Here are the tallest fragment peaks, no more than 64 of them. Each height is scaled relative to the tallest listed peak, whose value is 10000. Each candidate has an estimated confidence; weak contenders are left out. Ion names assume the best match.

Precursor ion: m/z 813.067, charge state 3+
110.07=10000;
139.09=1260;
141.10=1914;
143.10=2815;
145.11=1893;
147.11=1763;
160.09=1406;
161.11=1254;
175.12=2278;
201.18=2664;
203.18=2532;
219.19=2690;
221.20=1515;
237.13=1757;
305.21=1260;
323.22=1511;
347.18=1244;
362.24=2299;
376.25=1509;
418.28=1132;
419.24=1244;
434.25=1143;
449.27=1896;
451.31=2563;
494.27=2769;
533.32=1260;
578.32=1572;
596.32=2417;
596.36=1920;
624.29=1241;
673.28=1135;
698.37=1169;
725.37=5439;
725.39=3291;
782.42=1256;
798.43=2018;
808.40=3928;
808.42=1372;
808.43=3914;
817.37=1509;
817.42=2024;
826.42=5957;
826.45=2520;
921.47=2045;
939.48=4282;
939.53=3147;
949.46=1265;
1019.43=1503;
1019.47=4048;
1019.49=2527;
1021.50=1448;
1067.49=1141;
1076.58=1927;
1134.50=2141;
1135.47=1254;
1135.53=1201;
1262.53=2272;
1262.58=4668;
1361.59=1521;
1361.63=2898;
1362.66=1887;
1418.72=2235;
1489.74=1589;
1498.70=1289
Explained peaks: 175.12 (y1 +R) | 494.27 (y4 +FAT) | 1019.47 (y9) | 1134.50 (y10 +D) | 1262.58 (y11 +Q) | 1361.63 (y12 +V) | 1498.70 (y13 +H) | 362.24 (b1 +[iTRAQ8plex]-G) | 449.27 (b2 +S) | 725.37 (b4 +FE) | 826.42 (b5 +T) | 939.53 (b6 +I) | 1076.58 (b7 +H) | 1418.72 (b10 +VQD) | 1489.74 (b11 +A) | 578.32 (b3-H2O) | 808.42 (b5-H2O) | 798.43 (a5) | 110.07 (imm H)
Putative IDs:
* [iTRAQ8plex]-GSFETIHVQDAMGHEFATR	99%
Modifications: an iTRAQ 8-plex tag on the N-terminus; Calculated monoisotopic mass: 2436.1799 Da; Cleavages seen: 12 of 18; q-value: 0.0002; Source protein: 40S ribosomal protein S4 (Ahy_A07g031815, A0A444YDJ9); Organism: Arachis hypogaea; Order taken from the database: F3-E4, M12-E15, F16-T18

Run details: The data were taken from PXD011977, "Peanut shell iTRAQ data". Derived from Arachis hypogaea. Sample conditions: run type: fraction series; material: shell; extract: high-pH reversed-phase peptide fraction; itraq channels: mixed treatment conditions. Proteins were cut into peptides with trypsin. Which instrument? TripleTOF 5600.